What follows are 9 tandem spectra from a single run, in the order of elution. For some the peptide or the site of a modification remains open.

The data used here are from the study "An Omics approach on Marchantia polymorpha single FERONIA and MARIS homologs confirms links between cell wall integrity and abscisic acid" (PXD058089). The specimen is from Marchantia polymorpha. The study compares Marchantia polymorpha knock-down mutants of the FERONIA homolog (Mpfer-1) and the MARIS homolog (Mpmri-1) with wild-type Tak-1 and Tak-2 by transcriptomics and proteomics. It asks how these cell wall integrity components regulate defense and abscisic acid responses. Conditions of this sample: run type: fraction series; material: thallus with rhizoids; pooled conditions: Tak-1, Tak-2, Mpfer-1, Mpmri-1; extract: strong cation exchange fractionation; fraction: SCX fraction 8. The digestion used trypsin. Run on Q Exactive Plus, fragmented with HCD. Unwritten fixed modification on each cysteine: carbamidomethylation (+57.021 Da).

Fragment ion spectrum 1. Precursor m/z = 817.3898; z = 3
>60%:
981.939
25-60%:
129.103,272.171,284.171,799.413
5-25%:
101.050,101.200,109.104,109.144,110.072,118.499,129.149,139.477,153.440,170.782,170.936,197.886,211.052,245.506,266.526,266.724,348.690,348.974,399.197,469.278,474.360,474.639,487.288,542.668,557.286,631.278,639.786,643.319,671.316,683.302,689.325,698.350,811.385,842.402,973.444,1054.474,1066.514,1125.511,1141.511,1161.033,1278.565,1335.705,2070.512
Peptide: KATSVPSQDAVSHSSSTSQSTNSR isolated at M+1 (prob. 90%)
Theoretical neutral mass: 2448.1477 Da
Ions assigned: 110.072 [immonium H], 469.278 [b5-H2O], 487.288 [b5], 631.278 [y12-NH3(2+)], 639.786 [y12(2+)], 683.302 [y13(2+)], 698.350 [b14(2+)], 811.385 [precursor-NH3(3+)], 981.939 [y19(2+)], 1054.474 [y10], 1125.511 [y22(2+)], 1141.511 [y11], 1161.033 [y23(2+)], 1278.565 [y12]

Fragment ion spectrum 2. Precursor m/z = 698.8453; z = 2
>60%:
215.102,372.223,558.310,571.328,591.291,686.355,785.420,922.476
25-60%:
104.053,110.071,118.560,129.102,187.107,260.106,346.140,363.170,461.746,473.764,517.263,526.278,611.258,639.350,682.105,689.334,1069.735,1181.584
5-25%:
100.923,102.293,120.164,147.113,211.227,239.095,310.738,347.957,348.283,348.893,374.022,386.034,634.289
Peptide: DVMQHVDGNRPK isolated at M+1 (prob. 99%)
Theoretical neutral mass: 1394.6725 Da
Ions assigned: 104.053 [immonium M], 110.071 [immonium H], 129.102 [y1-H2O], 147.113 [y1], 187.107 [a2], 215.102 [b2], 260.106 [internal MQ], 346.140 [b3], 461.746 [y8(2+)], 517.263 [y9-NH3(2+)], 571.328 [y5], 591.291 [y10(2+)], 611.258 [b5], 686.355 [y6], 689.334 [precursor-H2O(2+)], 785.420 [y7], 922.476 [y8], 1181.584 [y10]

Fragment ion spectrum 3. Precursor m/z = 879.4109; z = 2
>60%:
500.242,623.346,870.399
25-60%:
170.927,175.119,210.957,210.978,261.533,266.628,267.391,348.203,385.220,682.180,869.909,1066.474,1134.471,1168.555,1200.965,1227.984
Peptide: RLDDSSSGSNDSTLFR isolated at M+1 (prob. 85%)
Theoretical neutral mass: 1755.8024 Da
Ions assigned: 175.119 [y1], 385.220 [b3], 500.242 [b4], 623.346 [y5], 869.909 [precursor-H2O(2+)], 870.399 [precursor-NH3(2+)], 1066.474 [y10-NH3], 1134.471 [b11]

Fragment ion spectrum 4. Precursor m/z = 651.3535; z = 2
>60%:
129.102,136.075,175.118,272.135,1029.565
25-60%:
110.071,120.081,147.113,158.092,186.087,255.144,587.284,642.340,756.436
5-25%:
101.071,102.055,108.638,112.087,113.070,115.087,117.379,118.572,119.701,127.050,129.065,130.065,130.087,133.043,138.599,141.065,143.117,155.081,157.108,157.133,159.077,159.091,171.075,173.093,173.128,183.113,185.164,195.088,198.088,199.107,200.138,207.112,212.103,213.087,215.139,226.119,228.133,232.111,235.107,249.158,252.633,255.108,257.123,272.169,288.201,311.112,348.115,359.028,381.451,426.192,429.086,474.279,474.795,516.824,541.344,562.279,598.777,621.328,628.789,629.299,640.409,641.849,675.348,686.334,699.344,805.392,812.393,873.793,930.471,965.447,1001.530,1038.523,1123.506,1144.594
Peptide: RDPYEVLGVPR isolated at M+1 (prob. 99%)
Theoretical neutral mass: 1299.6935 Da
Ions assigned: 102.055 [immonium E], 112.087 [immonium R-NH3], 136.075 [immonium Y], 157.108 [y1-H2O], 158.092 [y1-NH3], 175.118 [y1], 255.108 [b2-NH3], 255.144 [y2-NH3], 272.135 [b2], 272.169 [y2], 541.344 [y5], 640.409 [y6], 641.849 [precursor-H2O(2+)], 642.340 [precursor-NH3(2+)], 930.471 [b8], 1029.565 [y9], 1144.594 [y10]

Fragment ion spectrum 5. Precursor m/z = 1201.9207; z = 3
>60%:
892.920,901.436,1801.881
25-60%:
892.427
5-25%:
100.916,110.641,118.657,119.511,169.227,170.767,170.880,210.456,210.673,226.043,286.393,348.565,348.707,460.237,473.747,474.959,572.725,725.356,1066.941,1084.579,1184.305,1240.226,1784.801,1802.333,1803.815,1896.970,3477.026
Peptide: no confident match

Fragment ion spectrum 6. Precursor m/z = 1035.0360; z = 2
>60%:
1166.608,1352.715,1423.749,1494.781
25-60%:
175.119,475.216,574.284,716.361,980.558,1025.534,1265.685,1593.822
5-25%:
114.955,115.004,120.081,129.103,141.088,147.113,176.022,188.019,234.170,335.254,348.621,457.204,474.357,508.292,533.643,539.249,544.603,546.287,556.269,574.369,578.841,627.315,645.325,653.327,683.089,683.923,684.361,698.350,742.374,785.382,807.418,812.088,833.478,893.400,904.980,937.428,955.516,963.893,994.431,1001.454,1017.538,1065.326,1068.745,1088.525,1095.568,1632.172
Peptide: TGTSQVAASVADFSTAGTLKR isolated at M+1 (prob. 99%)
Theoretical neutral mass: 2067.0596 Da
Ions assigned: 120.081 [immonium F], 175.119 [y1], 457.204 [b5-H2O], 475.216 [b5], 546.287 [a6], 556.269 [b6-H2O], 574.284 [b6], 574.369 [y5], 627.315 [b7-H2O], 645.325 [b7], 698.350 [b8-H2O], 716.361 [b8], 785.382 [b9-H2O], 833.478 [y8], 904.980 [y18(2+)], 955.516 [y19(2+)], 980.558 [y9], 1025.534 [precursor-H2O(2+)], 1088.525 [b12], 1095.568 [y10], 1166.608 [y11], 1265.685 [y12], 1352.715 [y13], 1423.749 [y14], 1494.781 [y15]

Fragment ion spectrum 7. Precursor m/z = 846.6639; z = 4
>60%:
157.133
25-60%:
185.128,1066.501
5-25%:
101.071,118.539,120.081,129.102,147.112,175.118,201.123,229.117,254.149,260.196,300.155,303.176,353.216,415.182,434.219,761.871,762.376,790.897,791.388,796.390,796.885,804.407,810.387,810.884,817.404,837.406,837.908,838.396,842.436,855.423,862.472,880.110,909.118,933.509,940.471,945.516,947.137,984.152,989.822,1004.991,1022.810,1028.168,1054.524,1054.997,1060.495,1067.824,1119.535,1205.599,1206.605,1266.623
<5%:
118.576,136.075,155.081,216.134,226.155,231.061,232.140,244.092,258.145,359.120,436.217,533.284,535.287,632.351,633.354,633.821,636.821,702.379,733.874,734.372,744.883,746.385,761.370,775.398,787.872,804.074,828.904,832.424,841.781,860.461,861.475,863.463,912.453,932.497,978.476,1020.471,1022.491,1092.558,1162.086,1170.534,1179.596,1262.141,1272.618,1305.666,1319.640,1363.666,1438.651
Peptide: ALDDQNSDLSSKVEGLENSLSSFKDENAQLK isolated at M+2 (prob. 95%)
Theoretical neutral mass: 3380.6220 Da
Ions assigned: 101.071 [immonium Q], 120.081 [immonium F], 129.102 [y1-H2O], 147.112 [y1], 157.133 [a2], 185.128 [b2], 201.123 [internal LS], 216.134 [internal SK], 229.117 [internal LD], 231.061 [internal DD], 244.092 [internal DQ], 260.196 [y2], 300.155 [b3], 359.120 [internal DDQ], 415.182 [b4], 633.821 [y11(2+)], 702.379 [y6], 733.874 [y13(2+)], 734.372 [y13(2+)+i], 790.897 [y14(2+)], 804.074 [y22(3+)], 804.407 [y22(3+)+i], 817.404 [y7], 841.781 [y23(3+)], 855.423 [y15(2+)], 880.110 [y24(3+)], 909.118 [y25(3+)], 940.471 [y17(2+)], 947.137 [y26(3+)], 989.822 [y27(3+)], 1004.991 [y18(2+)], 1028.168 [y28(3+)], 1054.524 [y19(2+)], 1066.501 [y29(3+)], 1092.558 [y9], 1162.086 [y21(2+)], 1179.596 [y10], 1205.599 [y22(2+)], 1262.141 [y23(2+)], 1266.623 [y11], 1319.640 [y24(2+)]

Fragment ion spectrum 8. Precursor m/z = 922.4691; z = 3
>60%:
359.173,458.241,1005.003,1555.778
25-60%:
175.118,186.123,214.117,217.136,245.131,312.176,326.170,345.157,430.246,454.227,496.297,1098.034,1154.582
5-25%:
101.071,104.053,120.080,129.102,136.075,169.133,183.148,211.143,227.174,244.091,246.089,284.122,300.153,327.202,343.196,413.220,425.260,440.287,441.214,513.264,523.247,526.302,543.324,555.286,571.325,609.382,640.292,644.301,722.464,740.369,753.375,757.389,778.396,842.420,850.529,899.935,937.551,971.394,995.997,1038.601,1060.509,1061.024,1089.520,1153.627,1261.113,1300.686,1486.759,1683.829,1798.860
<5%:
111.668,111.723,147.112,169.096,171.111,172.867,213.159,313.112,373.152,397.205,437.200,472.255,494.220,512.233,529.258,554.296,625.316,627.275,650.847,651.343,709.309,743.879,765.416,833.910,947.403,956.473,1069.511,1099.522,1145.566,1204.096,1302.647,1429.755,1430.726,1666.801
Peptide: ATPVLQRSASSFHRGPSNSGSGSALHR isolated at M+1 (prob. 55%); else ATPVLQ(deam)RSASSFHRGPSNSGSGSALHR (prob. 5%)
A deamidated peptide is hard to tell from a heavier isotope of the unmodified one.
Ions assigned for the leading candidate: 101.071 [immonium Q], 120.080 [immonium F], 175.118 [y1], 312.176 [y2], 425.260 [y3], 496.297 [y4], 833.910 [y16(2+)], 1069.511 [y21-NH3(2+)], 1666.801 [y16]

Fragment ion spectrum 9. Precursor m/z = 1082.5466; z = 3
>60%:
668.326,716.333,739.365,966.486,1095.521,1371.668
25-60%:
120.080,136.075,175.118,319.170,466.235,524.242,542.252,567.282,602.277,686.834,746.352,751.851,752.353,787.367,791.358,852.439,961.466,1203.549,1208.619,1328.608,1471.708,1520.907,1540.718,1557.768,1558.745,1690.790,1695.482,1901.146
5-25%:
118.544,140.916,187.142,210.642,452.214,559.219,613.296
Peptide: TLESNM(ox)VVAGGGAVEAALSVYLENLATTFGSR isolated at M+2 (prob. 90%)
Theoretical neutral mass: 3242.6129 Da
Ions assigned: 120.080 [immonium F], 136.075 [immonium Y], 175.118 [y1], 187.142 [a2], 319.170 [y3], 466.235 [y4], 567.282 [y5], 668.326 [y6], 739.365 [y7], 791.358 [b7], 852.439 [y8], 961.466 [b9], 966.486 [y9], 1095.521 [y10], 1203.549 [b13], 1208.619 [y11], 1371.668 [y12], 1540.718 [y14-NH3], 1557.768 [y14]